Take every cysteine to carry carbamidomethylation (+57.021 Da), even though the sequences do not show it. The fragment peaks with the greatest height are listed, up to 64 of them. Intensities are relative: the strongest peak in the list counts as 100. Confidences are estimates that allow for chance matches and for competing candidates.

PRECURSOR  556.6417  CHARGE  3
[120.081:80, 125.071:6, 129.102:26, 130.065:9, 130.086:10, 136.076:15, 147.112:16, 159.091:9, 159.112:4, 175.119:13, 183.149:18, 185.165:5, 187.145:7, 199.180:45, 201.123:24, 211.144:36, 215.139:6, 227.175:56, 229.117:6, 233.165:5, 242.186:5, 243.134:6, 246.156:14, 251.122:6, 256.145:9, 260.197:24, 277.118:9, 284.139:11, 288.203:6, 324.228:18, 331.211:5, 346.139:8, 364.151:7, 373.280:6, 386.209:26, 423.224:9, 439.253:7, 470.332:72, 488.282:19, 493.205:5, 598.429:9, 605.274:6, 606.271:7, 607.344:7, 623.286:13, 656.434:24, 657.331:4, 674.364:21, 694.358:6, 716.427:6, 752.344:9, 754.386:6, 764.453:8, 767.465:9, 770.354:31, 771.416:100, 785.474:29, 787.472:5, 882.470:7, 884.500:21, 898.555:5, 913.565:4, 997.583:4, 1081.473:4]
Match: KMFESFIESVPLLK, almost certain, 99%
Elemental formula: C79H126N16O21S
Calculated monoisotopic mass: 1666.9004 Da
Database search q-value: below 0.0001
Measured neutral mass: 1666.903 Da
Residues the ladder does not order: K1-S5, S9-V10
Identified fragments: imm F 120.081, y(1)-H2O 129.102, y(1)-NH3 130.086, y(1) 147.112, y(3)²⁺ 187.145, y(2)-H2O 242.186, y(2) 260.197, int(PLL) 324.228, int(FES-H2O) 346.139, int(FES) 364.151, y(3) 373.280, y(4) 470.332, b(5)-H2O 605.274, b(5) 623.286, y(6) 656.434, b(6)-H2O 752.344, y(7)-H2O 767.465, b(6) 770.354, y(7) 785.474, y(8) 898.555
Likely interfering peptide: LLLPWLEAR, charge 2, m/z 555.84; its peaks: y(1) 175.119, b(2) 227.175, y(2) 246.156, y(4) 488.282, y(5) 674.364, y(6) 771.416, y(7) 884.500, y(8) 997.583

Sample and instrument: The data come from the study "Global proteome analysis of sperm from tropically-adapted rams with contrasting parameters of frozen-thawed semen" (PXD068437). Derived from Ovis aries. Experimental condition: strain: hair sheep. Protein digestion was performed with trypsin. The mass spectrometer was Q Exactive Plus.